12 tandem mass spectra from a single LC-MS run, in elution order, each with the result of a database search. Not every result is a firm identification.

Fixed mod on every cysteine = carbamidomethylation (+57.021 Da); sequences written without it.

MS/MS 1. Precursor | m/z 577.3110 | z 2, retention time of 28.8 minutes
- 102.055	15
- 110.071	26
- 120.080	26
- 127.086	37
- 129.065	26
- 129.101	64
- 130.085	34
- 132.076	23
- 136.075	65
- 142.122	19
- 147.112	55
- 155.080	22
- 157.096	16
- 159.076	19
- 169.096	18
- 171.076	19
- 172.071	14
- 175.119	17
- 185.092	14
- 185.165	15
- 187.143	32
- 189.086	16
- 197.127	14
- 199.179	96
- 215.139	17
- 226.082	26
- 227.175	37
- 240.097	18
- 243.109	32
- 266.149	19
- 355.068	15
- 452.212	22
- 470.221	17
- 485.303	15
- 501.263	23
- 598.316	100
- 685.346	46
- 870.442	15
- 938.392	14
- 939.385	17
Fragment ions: 129.101: y_1-H2O | 130.085: y_1-NH3 | 147.112: y_1 | 199.179: a_2 | 227.175: b_2 | 452.212: int(PPDAA) | 501.263: y_5 | 598.316: y_6 | 685.346: y_7
Likeliest peptide: LLNQSPPDAAK [confident]
Elemental formula: C50H84N14O17
Theoretical neutral mass: 1152.6139 Da
Backbone bonds with an ion: 5 of 10
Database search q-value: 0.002
Neutral mass: 1152.607 Da

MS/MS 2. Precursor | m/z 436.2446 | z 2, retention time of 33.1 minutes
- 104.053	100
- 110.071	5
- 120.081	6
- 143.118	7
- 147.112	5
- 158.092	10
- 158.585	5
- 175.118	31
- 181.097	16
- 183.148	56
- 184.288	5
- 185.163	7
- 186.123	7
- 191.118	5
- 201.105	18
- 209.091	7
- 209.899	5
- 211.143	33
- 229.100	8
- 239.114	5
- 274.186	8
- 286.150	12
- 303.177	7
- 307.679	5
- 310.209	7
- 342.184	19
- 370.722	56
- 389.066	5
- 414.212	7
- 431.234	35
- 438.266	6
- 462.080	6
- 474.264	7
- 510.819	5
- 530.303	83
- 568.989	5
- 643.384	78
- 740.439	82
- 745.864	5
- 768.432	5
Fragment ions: 104.053: immonium M | 158.092: y_1-NH3 | 175.118: y_1 | 183.148: int(PL-CO) | 201.105: a_2 | 211.143: int(PL) | 229.100: b_2 | 286.150: y_2-NH3 | 303.177: y_2 | 310.209: int(PLV) | 342.184: b_3 | 370.722: y_6^2 | 414.212: y_3-NH3 | 431.234: y_3 | 438.266: int(PLVQ) | 530.303: y_4 | 643.384: y_5 | 740.439: y_6
Likeliest peptide: MPLVQQR [confident]
Elemental formula: C37H66N12O10S
Theoretical neutral mass: 870.4746 Da
Backbone bonds with an ion: 6 of 6
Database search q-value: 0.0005
Neutral mass: 870.475 Da

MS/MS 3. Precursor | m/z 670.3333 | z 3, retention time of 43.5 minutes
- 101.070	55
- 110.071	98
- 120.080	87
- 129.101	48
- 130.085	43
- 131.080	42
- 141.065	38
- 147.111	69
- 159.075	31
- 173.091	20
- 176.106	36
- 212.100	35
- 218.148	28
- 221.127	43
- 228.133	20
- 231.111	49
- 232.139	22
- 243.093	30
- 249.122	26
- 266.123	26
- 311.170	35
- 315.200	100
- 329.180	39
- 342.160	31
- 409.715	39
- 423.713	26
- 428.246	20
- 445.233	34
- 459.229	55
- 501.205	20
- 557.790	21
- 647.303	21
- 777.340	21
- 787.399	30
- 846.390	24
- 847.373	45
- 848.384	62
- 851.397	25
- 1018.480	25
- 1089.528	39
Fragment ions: 101.070: immonium Q | 110.071: immonium H | 120.080: immonium F | 129.101: y_1-H2O | 130.085: y_1-NH3 | 131.080: a_2 | 141.065: b_2-H2O | 147.111: y_1 | 159.075: b_2 | 173.091: int(TA) | 212.100: b_3-H2O | 218.148: y_2 | 266.123: int(HQ) | 315.200: y_3 | 423.713: b_8^2 | 459.229: b_9^2 | 787.399: y_8-CH4SO | 851.397: y_8
Likeliest peptide: GTATLHQHALQGFNAM(ox)PAK [tentative]; or GTATLHQHAIQGFNAM(ox)PAK [tentative]
I/L variants: identical fragment masses.
Neutral mass: 2007.978 Da

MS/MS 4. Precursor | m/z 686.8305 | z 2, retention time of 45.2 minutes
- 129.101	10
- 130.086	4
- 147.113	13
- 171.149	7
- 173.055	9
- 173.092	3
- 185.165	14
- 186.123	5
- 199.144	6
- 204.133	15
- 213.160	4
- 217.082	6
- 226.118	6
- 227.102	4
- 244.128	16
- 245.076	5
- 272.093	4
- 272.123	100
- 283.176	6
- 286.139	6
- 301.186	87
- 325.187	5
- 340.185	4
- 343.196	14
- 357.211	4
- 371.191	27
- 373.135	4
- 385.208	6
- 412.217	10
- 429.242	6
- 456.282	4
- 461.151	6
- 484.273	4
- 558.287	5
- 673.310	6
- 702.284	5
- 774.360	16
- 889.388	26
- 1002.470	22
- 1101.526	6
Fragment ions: 129.101: y_1-H2O | 130.086: y_1-NH3 | 147.113: y_1 | 171.149: int(VV-CO) | 173.055: b_2 | 185.165: int(VI-CO) | 186.123: y_2-H2O | 199.144: int(VV) | 204.133: y_2 | 213.160: int(VI) | 217.082: int(DT) | 226.118: int(QP) | 244.128: a_3 | 245.076: int(DE) | 272.123: b_3 | 283.176: y_3-H2O | 301.186: y_3 | 343.196: a_4 | 371.191: b_4 | 373.135: int(DEQ) | 412.217: y_4-NH3 | 429.242: y_4 | 456.282: a_5 | 461.151: int(DTDE) | 484.273: b_5 | 558.287: y_5 | 673.310: y_6 | 774.360: y_7 | 889.388: y_8 | 1002.470: y_9
Likeliest peptide: GDVVIDTDEQPGK [confident]
Elemental formula: C57H93N15O24
Theoretical neutral mass: 1371.6518 Da
Backbone bonds with an ion: 11 of 12
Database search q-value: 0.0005
Neutral mass: 1371.646 Da

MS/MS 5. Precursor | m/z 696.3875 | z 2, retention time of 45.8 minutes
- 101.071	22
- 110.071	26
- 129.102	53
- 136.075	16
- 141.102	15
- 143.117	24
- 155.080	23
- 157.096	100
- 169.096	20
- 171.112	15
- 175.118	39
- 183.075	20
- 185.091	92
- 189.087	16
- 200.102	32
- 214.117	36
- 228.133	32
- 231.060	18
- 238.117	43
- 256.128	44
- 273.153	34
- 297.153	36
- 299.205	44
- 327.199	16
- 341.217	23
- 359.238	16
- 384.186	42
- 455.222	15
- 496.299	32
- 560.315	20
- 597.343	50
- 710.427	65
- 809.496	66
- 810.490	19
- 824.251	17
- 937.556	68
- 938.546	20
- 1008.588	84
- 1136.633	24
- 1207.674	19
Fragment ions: 101.071: immonium Q | 110.071: immonium H | 141.102: int(PA-CO) | 157.096: a_2 | 169.096: int(PA) | 175.118: y_1 | 185.091: b_2 | 200.102: int(AQ) | 228.133: a_3 | 238.117: b_3-H2O | 256.128: b_3 | 297.153: int(PAQ) | 341.217: int(QVI) | 359.238: y_3 | 384.186: b_4 | 455.222: b_5 | 496.299: y_4 | 560.315: y_10-NH3^2 | 597.343: y_5 | 710.427: y_6 | 809.496: y_7 | 937.556: y_8 | 1008.588: y_9 | 1207.674: y_11
Likeliest peptide: SPAQAQVITHAIR [confident]
Elemental formula: C60H102N20O18
Theoretical neutral mass: 1390.7681 Da
Backbone bonds with an ion: 10 of 12
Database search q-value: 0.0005
Neutral mass: 1390.760 Da

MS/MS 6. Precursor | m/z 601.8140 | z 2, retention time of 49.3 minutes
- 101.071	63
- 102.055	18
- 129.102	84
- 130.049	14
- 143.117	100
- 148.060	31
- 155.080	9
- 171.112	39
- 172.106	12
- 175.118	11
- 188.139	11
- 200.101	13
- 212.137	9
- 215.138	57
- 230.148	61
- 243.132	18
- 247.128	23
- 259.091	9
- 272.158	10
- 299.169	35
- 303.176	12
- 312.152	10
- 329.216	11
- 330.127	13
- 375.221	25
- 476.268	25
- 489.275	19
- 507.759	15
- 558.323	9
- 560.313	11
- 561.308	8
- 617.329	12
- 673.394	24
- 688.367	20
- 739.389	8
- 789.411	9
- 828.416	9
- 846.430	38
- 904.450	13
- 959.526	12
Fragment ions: 101.071: immonium Q | 102.055: immonium E | 130.049: y_1-H2O | 143.117: a_2 | 148.060: y_1 | 171.112: b_2 | 247.128: y_2 | 299.169: b_3 | 329.216: int(VTK) | 330.127: int(AEE) | 375.221: y_3 | 476.268: y_4 | 507.759: y_9-H2O^2 | 828.416: b_8 | 904.450: y_8
Likeliest peptide: GLQAEEVTKVE [confident]
Elemental formula: C51H87N13O20
Theoretical neutral mass: 1201.6190 Da
Backbone bonds with an ion: 6 of 10
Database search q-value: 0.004
Neutral mass: 1201.613 Da
Likely interfering peptide: EILGTAQSVGAR, 2+, precursor 601.33. Ions: 175.118: y_1 | 243.132: b_2 | 303.176: y_3 | 489.275: y_5 | 617.329: y_6 | 688.367: y_7 | 789.411: y_8 | 959.526: y_10

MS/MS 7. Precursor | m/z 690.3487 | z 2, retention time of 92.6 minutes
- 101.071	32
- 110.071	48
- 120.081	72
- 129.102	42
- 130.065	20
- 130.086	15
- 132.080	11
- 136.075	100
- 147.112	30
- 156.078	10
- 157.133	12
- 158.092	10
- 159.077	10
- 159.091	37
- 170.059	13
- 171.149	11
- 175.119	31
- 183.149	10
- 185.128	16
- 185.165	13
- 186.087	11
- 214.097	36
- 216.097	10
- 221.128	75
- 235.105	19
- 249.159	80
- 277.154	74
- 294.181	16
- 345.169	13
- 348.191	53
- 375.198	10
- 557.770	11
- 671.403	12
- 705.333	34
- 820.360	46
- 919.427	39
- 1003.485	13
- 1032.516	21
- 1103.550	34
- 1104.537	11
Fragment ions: 101.071: immonium Q | 136.075: immonium Y | 157.133: int(AL-CO) | 158.092: y_1-NH3 | 175.119: y_1 | 185.128: int(AL) | 235.105: int(YA) | 249.159: a_2 | 277.154: b_2 | 348.191: b_3 | 375.198: y_3 | 705.333: y_6 | 820.360: y_7 | 919.427: y_8 | 1032.516: y_9 | 1103.550: y_10
Likeliest peptide: IYALVDQAMAER [confident]
Elemental formula: C60H98N16O19S
Theoretical neutral mass: 1378.6915 Da
Backbone bonds with an ion: 7 of 11
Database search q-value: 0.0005
Neutral mass: 1378.683 Da

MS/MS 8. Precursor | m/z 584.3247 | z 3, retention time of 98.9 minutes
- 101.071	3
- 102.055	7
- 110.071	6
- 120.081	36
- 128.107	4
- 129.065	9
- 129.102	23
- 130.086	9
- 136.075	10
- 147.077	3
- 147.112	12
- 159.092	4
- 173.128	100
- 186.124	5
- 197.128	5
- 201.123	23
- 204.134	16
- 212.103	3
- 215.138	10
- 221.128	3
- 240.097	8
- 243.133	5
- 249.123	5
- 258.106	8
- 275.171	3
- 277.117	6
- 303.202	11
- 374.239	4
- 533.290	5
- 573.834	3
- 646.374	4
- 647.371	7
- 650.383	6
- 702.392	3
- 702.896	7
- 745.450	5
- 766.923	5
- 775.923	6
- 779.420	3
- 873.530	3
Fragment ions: 101.071: immonium Q | 102.055: immonium E | 120.081: immonium F | 129.102: y_1-H2O | 130.086: y_1-NH3 | 147.112: y_1 | 173.128: a_2 | 186.124: y_2-H2O | 197.128: int(LT-H2O) | 201.123: b_2 | 204.134: y_2 | 215.138: int(LT) | 221.128: int(FT-CO) | 240.097: int(EQ-H2O) | 243.133: int(LE) | 249.123: int(FT) | 258.106: int(EQ) | 303.202: y_3 | 533.290: y_5 | 573.834: y_11^2 | 646.374: y_6 | 647.371: y_12^2 | 702.392: y_13-H2O^2 | 745.450: y_7 | 766.923: y_14-H2O^2 | 775.923: y_14^2 | 873.530: y_8
Likeliest peptide: SLEQFTTAKVLTEVGK [confident]
Elemental formula: C78H131N19O26
Theoretical neutral mass: 1749.9513 Da
Backbone bonds with an ion: 10 of 15
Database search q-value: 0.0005
Neutral mass: 1749.952 Da

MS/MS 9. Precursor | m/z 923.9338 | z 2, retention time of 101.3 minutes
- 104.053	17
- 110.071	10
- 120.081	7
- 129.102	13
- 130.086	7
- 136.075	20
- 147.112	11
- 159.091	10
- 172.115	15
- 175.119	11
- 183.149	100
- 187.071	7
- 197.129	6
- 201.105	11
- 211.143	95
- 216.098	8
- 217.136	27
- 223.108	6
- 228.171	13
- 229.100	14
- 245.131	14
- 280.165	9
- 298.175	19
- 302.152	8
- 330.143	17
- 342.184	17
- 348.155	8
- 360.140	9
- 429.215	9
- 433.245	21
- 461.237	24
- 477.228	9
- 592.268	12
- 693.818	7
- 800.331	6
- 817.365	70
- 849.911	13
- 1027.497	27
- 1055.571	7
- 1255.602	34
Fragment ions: 104.053: immonium M | 129.102: y_1-H2O | 130.086: y_1-NH3 | 136.075: immonium Y | 147.112: y_1 | 223.108: a_2 | 280.165: int(SPI-H2O) | 298.175: int(SPI) | 330.143: b_3-H2O | 342.184: int(PIM) | 348.155: b_3 | 360.140: int(MPM) | 429.215: int(SPIM) | 433.245: a_4 | 461.237: b_4 | 477.228: y_4 | 592.268: b_5 | 693.818: y_12^2 | 800.331: y_7-NH3 | 817.365: y_7 | 1027.497: y_9 | 1255.602: b_11
Likeliest peptide: YSPIMPMPIPQDNSEK [fairly confident]
Elemental formula: C81H127N19O26S2
Theoretical neutral mass: 1845.8641 Da
Backbone bonds with an ion: 8 of 15
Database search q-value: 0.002
Neutral mass: 1845.853 Da

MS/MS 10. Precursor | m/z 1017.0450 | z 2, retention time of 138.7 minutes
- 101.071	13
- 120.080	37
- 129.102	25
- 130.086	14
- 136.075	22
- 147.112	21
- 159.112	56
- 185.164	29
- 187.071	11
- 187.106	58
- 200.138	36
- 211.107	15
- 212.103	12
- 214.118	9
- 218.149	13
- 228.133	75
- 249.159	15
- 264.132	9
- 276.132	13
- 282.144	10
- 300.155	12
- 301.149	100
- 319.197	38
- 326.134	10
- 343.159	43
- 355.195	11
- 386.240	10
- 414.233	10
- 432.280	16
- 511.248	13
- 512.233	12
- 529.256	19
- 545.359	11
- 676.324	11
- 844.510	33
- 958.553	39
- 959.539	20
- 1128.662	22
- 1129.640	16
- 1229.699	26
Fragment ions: 101.071: immonium Q | 120.080: immonium F | 129.102: y_1-H2O | 130.086: y_1-NH3 | 147.112: y_1 | 159.112: a_2 | 187.106: b_2 | 200.138: y_2-H2O | 212.103: int(NP) | 214.118: int(VN) | 218.149: y_2 | 228.133: int(NL) | 276.132: int(FQ) | 282.144: int(PTT-H2O) | 300.155: int(PTT) | 301.149: b_3 | 319.197: y_3 | 343.159: int(NLD) | 386.240: a_4 | 414.233: b_4 | 432.280: y_4 | 511.248: b_5-H2O | 512.233: b_5-NH3 | 529.256: b_5 | 545.359: y_5 | 676.324: b_6 | 844.510: y_8 | 958.553: y_9 | 1128.662: y_11 | 1229.699: y_12
Likeliest peptide: SVNLDFQTGLNPTTLLTAK [tentative]; or SVNLDFQTGINPTTLLTAK [tentative]
I/L variants: identical fragment masses.
Neutral mass: 2032.075 Da

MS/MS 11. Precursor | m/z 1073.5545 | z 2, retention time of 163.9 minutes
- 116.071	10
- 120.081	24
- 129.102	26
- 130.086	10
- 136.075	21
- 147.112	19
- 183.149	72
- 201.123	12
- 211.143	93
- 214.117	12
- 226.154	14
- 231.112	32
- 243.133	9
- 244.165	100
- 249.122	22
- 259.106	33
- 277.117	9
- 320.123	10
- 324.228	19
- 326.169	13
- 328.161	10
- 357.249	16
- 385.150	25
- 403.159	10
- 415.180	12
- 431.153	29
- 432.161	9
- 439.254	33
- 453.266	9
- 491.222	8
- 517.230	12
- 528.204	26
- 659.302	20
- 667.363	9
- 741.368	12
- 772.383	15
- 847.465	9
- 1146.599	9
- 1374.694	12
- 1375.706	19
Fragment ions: 120.081: immonium F | 129.102: y_1-H2O | 130.086: y_1-NH3 | 136.075: immonium Y | 147.112: y_1 | 183.149: int(PL-CO) | 211.143: int(PL) | 214.117: int(NV) | 226.154: y_2-H2O | 244.165: y_2 | 249.122: a_2 | 259.106: b_2-H2O | 277.117: b_2 | 320.123: int(FGD) | 324.228: int(PLI) | 326.169: int(DPL) | 328.161: int(NVN) | 357.249: y_3 | 415.180: int(DLDA) | 431.153: b_4-H2O | 439.254: int(DPLI) | 491.222: int(NVNY) | 528.204: b_5-H2O | 659.302: b_6 | 667.363: int(PLIDLD) | 772.383: b_7 | 847.465: y_7
Likeliest peptide: EFGDPLIDLDAINVNYIPK [fairly confident]
Elemental formula: C99H152N22O31
Theoretical neutral mass: 2145.0994 Da
Backbone bonds with an ion: 7 of 18
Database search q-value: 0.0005
Neutral mass: 2145.094 Da

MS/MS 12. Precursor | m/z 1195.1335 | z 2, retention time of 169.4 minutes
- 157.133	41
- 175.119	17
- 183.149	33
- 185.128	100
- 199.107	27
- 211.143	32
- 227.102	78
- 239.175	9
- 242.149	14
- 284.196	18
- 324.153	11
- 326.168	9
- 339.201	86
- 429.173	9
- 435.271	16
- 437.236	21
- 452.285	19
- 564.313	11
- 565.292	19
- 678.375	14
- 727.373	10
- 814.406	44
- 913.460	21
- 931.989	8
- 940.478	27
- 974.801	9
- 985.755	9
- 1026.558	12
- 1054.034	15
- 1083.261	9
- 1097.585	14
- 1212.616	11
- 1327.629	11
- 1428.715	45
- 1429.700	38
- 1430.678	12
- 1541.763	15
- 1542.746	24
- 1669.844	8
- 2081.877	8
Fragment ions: 157.133: a_2 | 175.119: y_1 | 183.149: int(PL-CO) | 185.128: b_2 | 199.107: int(PE-CO) | 211.143: int(PL) | 227.102: int(PE) | 242.149: int(LQ) | 284.196: b_3 | 324.153: int(PEP) | 326.168: int(VPE) | 339.201: int(PLQ) | 435.271: y_3 | 437.236: int(PEPL) | 452.285: int(PLQI) | 564.313: y_4 | 565.292: int(PEPLQ) | 678.375: int(PEPLQI) | 727.373: y_5 | 814.406: y_6 | 913.460: y_7 | 931.989: y_16-NH3^2 | 940.478: y_16^2 | 1026.558: y_8 | 1097.585: y_9 | 1212.616: y_10 | 1327.629: y_11 | 1428.715: y_12 | 1541.763: y_13 | 1669.844: y_14
Likeliest peptide: AIVPEPLQITDDALVSYEFIR [confident]
Elemental formula: C110H173N25O34
Theoretical neutral mass: 2388.2577 Da
Backbone bonds with an ion: 16 of 20
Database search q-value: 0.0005
Neutral mass: 2388.252 Da

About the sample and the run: The sample was digested using trypsin. Precursors were fragmented using HCD; instrument: Q Exactive.